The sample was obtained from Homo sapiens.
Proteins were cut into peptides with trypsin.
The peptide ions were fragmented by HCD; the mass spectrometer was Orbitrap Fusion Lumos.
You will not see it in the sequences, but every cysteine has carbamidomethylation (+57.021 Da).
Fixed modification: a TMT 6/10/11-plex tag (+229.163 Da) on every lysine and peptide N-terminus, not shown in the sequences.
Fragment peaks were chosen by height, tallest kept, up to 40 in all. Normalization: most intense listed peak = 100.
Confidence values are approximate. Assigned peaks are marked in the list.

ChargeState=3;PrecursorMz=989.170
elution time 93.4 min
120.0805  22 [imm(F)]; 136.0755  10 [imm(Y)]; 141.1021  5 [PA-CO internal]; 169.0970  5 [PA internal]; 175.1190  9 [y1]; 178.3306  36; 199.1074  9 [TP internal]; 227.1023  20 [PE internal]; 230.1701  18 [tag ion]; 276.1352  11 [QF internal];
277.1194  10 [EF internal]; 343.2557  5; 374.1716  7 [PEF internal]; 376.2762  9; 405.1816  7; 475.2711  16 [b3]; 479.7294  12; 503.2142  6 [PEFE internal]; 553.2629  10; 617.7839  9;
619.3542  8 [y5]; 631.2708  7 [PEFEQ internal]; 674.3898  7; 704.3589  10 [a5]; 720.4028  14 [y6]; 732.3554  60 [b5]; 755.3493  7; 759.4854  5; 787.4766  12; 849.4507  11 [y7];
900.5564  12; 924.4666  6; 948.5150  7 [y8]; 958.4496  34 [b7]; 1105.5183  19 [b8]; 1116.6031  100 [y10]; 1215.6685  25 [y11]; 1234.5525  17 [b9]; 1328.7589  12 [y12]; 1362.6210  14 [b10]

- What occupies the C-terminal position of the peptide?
  Arginine, written R.

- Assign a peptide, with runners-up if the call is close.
  ASSPCPEFEQFQIVPAVETPYLAR - 0.99